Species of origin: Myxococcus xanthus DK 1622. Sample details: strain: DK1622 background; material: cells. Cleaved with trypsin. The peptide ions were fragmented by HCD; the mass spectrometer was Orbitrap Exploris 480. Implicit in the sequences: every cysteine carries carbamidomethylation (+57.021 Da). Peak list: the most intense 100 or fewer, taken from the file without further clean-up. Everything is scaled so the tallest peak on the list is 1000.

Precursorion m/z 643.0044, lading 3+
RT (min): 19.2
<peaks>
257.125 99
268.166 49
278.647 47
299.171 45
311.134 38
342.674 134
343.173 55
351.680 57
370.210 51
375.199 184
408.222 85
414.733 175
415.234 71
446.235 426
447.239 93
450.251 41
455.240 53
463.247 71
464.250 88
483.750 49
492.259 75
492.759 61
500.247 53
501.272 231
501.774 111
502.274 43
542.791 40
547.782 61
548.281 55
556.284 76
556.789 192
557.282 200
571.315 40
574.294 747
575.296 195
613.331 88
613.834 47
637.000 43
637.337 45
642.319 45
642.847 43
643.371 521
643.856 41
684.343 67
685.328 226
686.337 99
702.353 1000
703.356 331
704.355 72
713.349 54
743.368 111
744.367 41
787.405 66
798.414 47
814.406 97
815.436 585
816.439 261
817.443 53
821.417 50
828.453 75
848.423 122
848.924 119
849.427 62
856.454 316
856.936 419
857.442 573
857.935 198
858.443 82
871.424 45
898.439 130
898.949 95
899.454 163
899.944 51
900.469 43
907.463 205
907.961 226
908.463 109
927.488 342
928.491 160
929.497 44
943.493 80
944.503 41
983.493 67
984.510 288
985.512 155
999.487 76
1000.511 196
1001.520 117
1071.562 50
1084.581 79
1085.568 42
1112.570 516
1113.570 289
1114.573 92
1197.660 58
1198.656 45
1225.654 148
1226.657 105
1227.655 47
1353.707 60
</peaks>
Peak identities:
y3 +EAR	375.199
y4 +A	446.235
y5 +Q	574.294
y6 +Q	702.353
y6++	351.680
y7 +L	815.436
y7++	408.222
y8 +Q	943.493
y9 +G	1000.511
y10 +A	1071.562
y15++	821.417
y16++ +A	856.936
y17++ +T	907.463
b5	571.315
b7 +DG	743.368
b8 +L	856.454
b9 +A	927.488
b9++	464.250
b10 +G	984.510
b11 +Q	1112.570
b11++	556.789
b12 +L	1225.654
b12++	613.331
b13 +Q	1353.707
y5-H2O	556.284
y5-H2O++	278.647
y6-H2O	684.343
y6-NH3	685.328
y6-H2O++	342.674
y7-NH3	798.414
y8-H2O++	463.247
y9-NH3	983.493
y16-NH3++	848.423
b3-H2O	268.166
b9-H2O++	455.240
b10-H2O++	483.750
b11-H2O++	547.782
a8	828.453
a11	1084.581
a12	1197.660
precursor-H2O+++	637.000
internal QQ	257.125
internal GQL	299.171
internal QLQ	370.210
y6-H2O++ 13C	343.173
y4 13C	447.239
b11-H2O++ 13C	548.281
y5 13C	575.296
b12++ 13C	613.834
precursor-H2O+++ 13C	637.337
y6-NH3 13C	686.337
y6 13C	703.356
y6 13C2	704.355
b7 13C	744.367
y7 13C	816.439
y7 13C2	817.443
y16-NH3++ 13C	848.924
y16-NH3++ 13C2	849.427
y16++ 13C	857.442
y17++ 13C	907.961
y17++ 13C2	908.463
b9 13C	928.491
b9 13C2	929.497
y8 13C	944.503
b10 13C	985.512
y9 13C	1001.520
b11 13C	1113.570
b11 13C2	1114.573
a12 13C	1198.656
b12 13C	1226.657
b12 13C2	1227.655
Rank 1: LTAERDGLAGQLQQAEAR, 99%
Modifications: none
Chemical formula: C79H135N27O29
Theoretical neutral mass: 1925.9919 Da
Explained intensity: 79%
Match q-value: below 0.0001
Protein: Adventurous-gliding motility protein Z (aglZ, Q1D823)
Protein positions: 1103-1120
Taxon: Myxococcus xanthus
Observed mass: 1925.991 Da
Order taken from the database: E4-R5, D6-G7, E16-R18